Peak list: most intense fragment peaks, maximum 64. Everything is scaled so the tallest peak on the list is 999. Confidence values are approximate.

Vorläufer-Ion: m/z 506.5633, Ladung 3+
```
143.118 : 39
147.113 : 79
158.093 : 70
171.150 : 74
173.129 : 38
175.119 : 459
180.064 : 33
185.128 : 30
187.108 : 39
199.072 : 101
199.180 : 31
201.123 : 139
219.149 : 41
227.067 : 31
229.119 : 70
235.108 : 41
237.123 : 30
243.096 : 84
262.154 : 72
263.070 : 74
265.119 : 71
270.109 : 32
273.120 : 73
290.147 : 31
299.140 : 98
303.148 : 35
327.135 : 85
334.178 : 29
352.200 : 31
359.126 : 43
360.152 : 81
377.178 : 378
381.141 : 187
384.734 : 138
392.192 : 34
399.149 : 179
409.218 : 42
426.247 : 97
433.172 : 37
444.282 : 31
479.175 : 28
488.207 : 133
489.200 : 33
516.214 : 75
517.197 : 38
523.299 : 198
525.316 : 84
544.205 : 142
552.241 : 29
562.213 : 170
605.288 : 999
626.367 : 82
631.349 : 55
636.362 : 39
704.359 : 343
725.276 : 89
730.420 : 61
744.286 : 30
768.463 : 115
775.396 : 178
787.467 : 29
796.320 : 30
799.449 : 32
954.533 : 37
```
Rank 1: EDATYYAVVESDR 99%
Modifications: none
Elemental formula: C65H96N16O26
Theoretical neutral mass: 1516.6682 Da
Precursor mass error: -0.1 ppm
Backbone bonds with an ion: 6 of 12
From protein: Swiss Army Knife 2H phosphoesterase domain-containing protein (B9G79_08870, A0A1Z3N891)
Organism: Bdellovibrio bacteriovorus
Order not shown by the fragments: E1-Y6, V9-E10
Annotation: 158.093 = y1-NH3 | 175.119 = y1 | 201.123 = internal-VE-CO | 227.067 = b2-H2O | 229.119 = internal-VE | 235.108 = internal-YA | 237.123 = internal-TY-CO | 265.119 = internal-TY | 273.120 = y2-NH3 | 290.147 = y2 | 299.140 = internal-YY-CO | 303.148 = y5++ | 327.135 = internal-YY | 334.178 = internal-YAV | 360.152 = y3-NH3 | 377.178 = y3 | 399.149 = b4-H2O | 488.207 = y4-H2O | 562.213 = b5-H2O | 605.288 = y5 | 704.359 = y6 | 725.276 = b6-H2O | 775.396 = y7 | 796.320 = b7-H2O

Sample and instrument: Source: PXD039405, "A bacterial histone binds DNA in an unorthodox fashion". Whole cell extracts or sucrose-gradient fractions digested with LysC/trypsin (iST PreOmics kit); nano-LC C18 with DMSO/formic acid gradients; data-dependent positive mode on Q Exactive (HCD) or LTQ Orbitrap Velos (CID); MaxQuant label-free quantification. Experimental condition: organism: Bdellovibrio bacteriovorus; material: cells; extract: whole cell extract; method: Q Exactive, HCD, 120 min gradient. The enzyme used for digestion was trypsin. The fragmentation method was HCD.